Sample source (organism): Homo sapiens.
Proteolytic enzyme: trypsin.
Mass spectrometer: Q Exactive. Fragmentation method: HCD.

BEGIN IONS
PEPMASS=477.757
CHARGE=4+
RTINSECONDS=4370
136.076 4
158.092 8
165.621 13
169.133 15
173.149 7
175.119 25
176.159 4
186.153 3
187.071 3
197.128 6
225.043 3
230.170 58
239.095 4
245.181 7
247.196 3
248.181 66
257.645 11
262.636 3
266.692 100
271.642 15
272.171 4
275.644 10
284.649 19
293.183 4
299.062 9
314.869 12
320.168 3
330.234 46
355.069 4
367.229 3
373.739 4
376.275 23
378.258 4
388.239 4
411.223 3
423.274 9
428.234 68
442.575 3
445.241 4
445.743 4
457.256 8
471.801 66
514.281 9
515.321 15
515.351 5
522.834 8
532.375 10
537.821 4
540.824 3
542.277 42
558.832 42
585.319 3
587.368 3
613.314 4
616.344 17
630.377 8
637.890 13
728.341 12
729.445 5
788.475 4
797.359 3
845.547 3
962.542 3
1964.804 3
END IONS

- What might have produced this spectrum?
  #1 [+229.1629]-M[+15.9949]DNADSSPVVDK[+229.1629]R | 90%

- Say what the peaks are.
  266.692 [y2^2+], 428.234 [b2-CH4SO], 471.801 [y6^2+], 230.170 [whole tag], 558.832 [y8^2+], 542.277 [b3-CH4SO], 175.119 [y1], 616.344 [y9^2+], 515.321 [y7^2+], 728.341 [b5-CH4SO], 314.869 [y6^3+], 532.375 [y2], 423.274 [y5^2+], 630.377 [y3-NH3], 158.092 [y1-NH3], 729.445 [y4-NH3], 515.351 [y2-NH3], 613.314 [b4-CH4SO], 373.739 [y4^2+], 411.223 [internal PVVD], 845.547 [y5]